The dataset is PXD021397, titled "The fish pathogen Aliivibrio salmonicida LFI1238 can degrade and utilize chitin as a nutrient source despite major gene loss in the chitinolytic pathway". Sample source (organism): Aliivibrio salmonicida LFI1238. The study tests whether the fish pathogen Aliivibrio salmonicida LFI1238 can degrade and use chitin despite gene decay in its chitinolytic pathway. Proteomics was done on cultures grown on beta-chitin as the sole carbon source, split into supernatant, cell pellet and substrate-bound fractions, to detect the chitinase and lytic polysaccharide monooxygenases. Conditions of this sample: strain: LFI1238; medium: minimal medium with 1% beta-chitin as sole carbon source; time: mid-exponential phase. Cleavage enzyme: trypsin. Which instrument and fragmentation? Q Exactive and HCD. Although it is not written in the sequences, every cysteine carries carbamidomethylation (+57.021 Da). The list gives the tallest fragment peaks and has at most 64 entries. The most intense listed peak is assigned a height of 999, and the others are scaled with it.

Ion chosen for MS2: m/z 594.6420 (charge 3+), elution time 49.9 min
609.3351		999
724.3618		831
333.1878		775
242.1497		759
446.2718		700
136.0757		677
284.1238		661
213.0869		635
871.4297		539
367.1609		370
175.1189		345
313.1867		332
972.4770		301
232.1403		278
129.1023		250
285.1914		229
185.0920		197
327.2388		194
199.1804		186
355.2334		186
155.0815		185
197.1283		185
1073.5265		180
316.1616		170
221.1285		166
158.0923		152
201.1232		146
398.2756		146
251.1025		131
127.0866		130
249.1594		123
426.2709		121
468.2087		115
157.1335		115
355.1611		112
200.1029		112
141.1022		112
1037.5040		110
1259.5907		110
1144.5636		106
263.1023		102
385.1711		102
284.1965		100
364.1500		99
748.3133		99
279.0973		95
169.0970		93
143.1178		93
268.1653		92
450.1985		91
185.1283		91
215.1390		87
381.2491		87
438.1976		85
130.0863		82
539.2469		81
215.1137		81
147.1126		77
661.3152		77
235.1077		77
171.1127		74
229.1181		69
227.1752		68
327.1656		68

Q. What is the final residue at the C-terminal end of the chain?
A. Arginine, symbol R.

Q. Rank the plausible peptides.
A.
  AGLIAPDATTFDYITGR: very high, 99%

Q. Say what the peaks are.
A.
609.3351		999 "y5"
724.3618		831 "y6"
333.1878		775 "y3"
242.1497		759 "b3"
446.2718		700 "y4"
136.0757		677 "immonium Y"
284.1238		661 "int APD"
213.0869		635 "int PD"
871.4297		539 "y7"
367.1609		370 "?"
175.1189		345 "y1"
313.1867		332 "?"
972.4770		301 "y8"
232.1403		278 "y2"
129.1023		250 "?"
285.1914		229 "?"
185.0920		197 "int PD-CO"
327.2388		194 "a4"
199.1804		186 "int LI-CO"
355.2334		186 "b4"
155.0815		185 "?"
197.1283		185 "int IT-H2O"
1073.5265		180 "y9"
316.1616		170 "y3-NH3"
221.1285		166 "?"
158.0923		152 "y1-NH3"
201.1232		146 "?"
398.2756		146 "a5"
251.1025		131 "int DY-CO"
127.0866		130 "?"
249.1594		123 "?"
426.2709		121 "b5"
468.2087		115 "?"
157.1335		115 "int IA-CO"
355.1611		112 "int APDA"
200.1029		112 "?"
141.1022		112 "int AP-CO"
1037.5040		110 "?"
1259.5907		110 "y11"
1144.5636		106 "y10"
263.1023		102 "int FD"
385.1711		102 "int PDAT"
284.1965		100 "int GLI"
364.1500		99 "int TFD"
748.3133		99 "?"
279.0973		95 "int DY"
169.0970		93 "int AP"
143.1178		93 "int GL-CO"
268.1653		92 "?"
450.1985		91 "?"
185.1283		91 "int IA"
215.1390		87 "int IT"
381.2491		87 "?"
438.1976		85 "?"
130.0863		82 "?"
539.2469		81 "int FDYI"
215.1137		81 "y2-NH3"
147.1126		77 "?"
661.3152		77 "?"
235.1077		77 "int FD-CO"
171.1127		74 "int GL"
229.1181		69 "?"
227.1752		68 "int LI"
327.1656		68 "?"

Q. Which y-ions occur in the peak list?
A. y1, y2, y3, y4, y5, y6, y7, y8, y9, y10 and y11.

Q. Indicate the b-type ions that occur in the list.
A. b3, b4 and b5.